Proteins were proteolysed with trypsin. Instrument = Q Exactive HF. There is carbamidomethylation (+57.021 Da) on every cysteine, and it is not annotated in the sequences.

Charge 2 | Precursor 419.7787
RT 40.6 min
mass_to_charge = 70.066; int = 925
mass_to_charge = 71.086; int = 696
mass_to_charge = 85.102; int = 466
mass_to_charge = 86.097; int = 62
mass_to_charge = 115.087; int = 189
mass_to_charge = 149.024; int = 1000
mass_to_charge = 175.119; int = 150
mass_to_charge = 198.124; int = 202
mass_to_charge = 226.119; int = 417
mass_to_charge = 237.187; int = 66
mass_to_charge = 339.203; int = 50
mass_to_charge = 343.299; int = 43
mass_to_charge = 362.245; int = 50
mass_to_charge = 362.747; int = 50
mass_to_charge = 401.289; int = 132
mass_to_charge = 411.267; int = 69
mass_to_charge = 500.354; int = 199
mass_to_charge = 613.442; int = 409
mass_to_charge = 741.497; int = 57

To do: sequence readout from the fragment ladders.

With a charge of 2+, the precursor at m/z 419.7787 amounts to 837.543 Da as a neutral molecule.

y series, reading in from the C-terminus, initial value water plus a proton (19.018):
y1 175.119: +156.101 = R
y3 401.289: +226.170 = possibly L/I + L/I
y4 500.354: +99.065 = V
y5 613.442: +113.088 = L/I
y6 741.497: +128.055 = Q
From the end of the y ladder to the whole peptide (MH+): 97.05 = P

Start at 1.007 (a proton) and follow the b series from the N-terminus:
b2 226.119: +225.112 = possibly P + Q (order not shown)
b3 339.203: +113.084 = L/I

Sequence with mass gaps: PQLV{226.170}R. Read L as L or I.

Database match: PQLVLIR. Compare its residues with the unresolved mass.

The gap of 226.170 is LI, calculated 226.168.
The whole peptide comes to 837.544 Da, against 837.543 measured.

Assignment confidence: confident
Peak labels:
- imm. P, 70.066
- imm. L/I, 86.097
- y1+, 175.119
- a2+, 198.124
- b2+, 226.119
- b3+, 339.203
- y3+, 401.289
- precursor-NH3++, 411.267
- y4+, 500.354
- y5+, 613.442
- y6+, 741.497